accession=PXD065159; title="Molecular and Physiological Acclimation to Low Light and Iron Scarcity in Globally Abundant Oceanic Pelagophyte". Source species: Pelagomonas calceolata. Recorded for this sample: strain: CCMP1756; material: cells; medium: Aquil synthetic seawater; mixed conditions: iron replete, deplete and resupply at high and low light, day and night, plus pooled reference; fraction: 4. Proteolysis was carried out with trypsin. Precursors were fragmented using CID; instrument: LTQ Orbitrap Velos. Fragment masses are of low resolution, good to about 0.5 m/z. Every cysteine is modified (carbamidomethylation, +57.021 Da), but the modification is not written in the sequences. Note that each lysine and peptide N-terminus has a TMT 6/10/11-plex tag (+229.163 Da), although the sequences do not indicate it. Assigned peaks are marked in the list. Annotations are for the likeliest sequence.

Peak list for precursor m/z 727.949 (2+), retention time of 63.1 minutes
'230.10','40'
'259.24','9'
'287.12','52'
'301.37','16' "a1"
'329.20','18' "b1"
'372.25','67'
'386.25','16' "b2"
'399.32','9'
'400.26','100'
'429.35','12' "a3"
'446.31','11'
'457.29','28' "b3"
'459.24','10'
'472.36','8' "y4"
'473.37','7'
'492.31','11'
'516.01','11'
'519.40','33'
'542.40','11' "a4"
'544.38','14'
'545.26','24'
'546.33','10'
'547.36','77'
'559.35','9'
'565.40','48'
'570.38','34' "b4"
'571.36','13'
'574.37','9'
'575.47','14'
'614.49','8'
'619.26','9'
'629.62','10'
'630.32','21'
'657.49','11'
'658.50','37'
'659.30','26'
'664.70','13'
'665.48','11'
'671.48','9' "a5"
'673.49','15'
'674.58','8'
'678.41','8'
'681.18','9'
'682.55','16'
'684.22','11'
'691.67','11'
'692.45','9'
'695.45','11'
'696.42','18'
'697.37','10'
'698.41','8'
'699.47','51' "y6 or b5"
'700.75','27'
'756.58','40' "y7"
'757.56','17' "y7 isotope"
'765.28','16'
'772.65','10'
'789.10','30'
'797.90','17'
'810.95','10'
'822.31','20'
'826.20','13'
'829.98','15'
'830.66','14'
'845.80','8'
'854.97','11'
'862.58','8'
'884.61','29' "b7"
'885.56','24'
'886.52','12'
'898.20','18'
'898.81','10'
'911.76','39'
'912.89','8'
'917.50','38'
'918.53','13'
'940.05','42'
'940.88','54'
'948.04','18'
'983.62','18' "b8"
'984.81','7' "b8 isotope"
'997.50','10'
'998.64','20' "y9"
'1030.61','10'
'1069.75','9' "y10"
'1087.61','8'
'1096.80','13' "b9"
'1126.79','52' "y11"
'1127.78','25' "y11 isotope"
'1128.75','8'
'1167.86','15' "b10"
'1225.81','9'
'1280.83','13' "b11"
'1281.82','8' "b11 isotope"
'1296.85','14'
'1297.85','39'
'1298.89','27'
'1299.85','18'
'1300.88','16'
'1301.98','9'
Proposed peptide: VGALEGQVLALR
Chance of being right: 99%
Alternatives: none close
Modified residues: only the fixed ones | Calculated monoisotopic mass: 1453.8820 Da | Share of listed intensity explained: 24% | Backbone bonds with an ion: 10 of 11 | Protein's organism: Pelagomonas calceolata | Neutral mass: 1453.883 Da | Residues whose order the peaks leave open: G6-Q7